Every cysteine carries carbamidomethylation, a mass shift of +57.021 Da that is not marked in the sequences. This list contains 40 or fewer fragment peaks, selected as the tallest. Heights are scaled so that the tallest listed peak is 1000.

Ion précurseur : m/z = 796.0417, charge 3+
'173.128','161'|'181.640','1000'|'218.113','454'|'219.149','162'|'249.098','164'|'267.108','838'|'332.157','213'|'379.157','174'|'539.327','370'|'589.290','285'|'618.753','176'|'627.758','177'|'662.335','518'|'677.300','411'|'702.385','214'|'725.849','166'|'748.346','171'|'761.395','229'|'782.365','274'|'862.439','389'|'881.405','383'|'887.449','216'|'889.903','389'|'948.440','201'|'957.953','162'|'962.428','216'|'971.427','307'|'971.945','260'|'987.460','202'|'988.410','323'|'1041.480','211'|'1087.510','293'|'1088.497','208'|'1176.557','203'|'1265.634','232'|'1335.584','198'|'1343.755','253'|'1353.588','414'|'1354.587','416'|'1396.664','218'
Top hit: EHPFFTEGGHDVPLTNYLNAQ
Confidence: 90%
Mods: none
Precursor mass error: +0.3 ppm
Matched intensity: 44%
Bond coverage: 8 of 20
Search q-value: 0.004
Source protein: Saccharopepsin (PEP4, P07267)
Residues: 70-90
Organism: Saccharomyces cerevisiae
Observed mass: 2385.103 Da
Order not shown by the fragments: E1-H2, P3-D11, P13-L14, T15-N16, A20-Q21
Peaks accounted for:
y2 218.113
b2-H2O 249.098
b2 267.108
y3 332.157
b11-H2O++ 618.753
b11++ 627.758
b12++ 677.300
int. PLTNYL 702.385
b14++ 782.365
b16-NH3++ 881.405
b16++ 889.903
b17-H2O++ 962.428
b17++ 971.427
b12-H2O 1335.584
b12 1353.588
b12 iso1 1354.587

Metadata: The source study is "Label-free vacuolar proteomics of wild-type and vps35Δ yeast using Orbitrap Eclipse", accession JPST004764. The biological source of the sample is Saccharomyces cerevisiae. Sample details: strain: BY4741; material: isolated vacuoles; genotype: vps35 deletion; time: stationary phase. Proteins were cut into peptides with trypsin. Spectra were recorded on Orbitrap Eclipse using HCD fragmentation.